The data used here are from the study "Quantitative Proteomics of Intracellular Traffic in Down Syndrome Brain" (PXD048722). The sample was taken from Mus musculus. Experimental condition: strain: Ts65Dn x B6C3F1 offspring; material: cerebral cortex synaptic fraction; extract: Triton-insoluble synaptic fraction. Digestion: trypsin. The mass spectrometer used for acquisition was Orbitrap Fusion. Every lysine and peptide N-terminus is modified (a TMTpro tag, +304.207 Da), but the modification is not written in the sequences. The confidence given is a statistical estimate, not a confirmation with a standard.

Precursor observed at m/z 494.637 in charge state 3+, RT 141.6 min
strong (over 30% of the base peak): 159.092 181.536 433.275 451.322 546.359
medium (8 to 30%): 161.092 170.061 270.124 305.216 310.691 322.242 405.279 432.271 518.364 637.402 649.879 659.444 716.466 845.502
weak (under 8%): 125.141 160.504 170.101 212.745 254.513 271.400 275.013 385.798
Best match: QLIGEWK, 99%
Modified residues: only the fixed ones
Molecular formula: C57[13C]14H114N12[15N]4O17
Calculated mass: 1480.8899 Da
Explained intensity: 76%
Backbone bonds with an ion: 6 of 6
Source protein: Phospholipid phosphatase-related protein type 3 (Plppr3, Q7TPB0)
Protein positions: 404-410
Protein's organism: Mus musculus
Stretches of unproven order: none
Annotation: 159.092 imm W | 305.216 tag ion | 310.691 y2-NH3^2 | 405.279 a1 | 433.275 b1 | 451.322 y1 | 518.364 a2 | 546.359 b2 | 637.402 y2 | 659.444 b3 | 716.466 b4 | 845.502 b5